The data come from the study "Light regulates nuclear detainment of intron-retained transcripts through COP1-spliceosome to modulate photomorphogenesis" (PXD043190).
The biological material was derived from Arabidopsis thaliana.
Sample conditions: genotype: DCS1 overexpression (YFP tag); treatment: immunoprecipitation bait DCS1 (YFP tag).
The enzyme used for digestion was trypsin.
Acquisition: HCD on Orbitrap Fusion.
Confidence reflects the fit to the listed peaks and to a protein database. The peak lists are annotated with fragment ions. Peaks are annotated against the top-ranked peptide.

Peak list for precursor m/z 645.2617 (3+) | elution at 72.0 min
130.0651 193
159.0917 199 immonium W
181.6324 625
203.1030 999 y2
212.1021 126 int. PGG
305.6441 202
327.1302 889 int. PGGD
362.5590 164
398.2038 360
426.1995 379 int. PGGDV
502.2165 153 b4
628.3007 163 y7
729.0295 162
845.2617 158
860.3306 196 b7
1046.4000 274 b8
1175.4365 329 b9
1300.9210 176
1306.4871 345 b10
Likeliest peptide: KDEEEDNWEMPGGDVPS
P(correct): 90%
Precursor mass error: -2.6 ppm | Cleavages seen: 6 of 16 | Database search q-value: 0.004 | Precursor neutral mass: 1932.763 Da | Order not shown by the fragments: K1-E4, E5-N7, P11-V15, P16-S17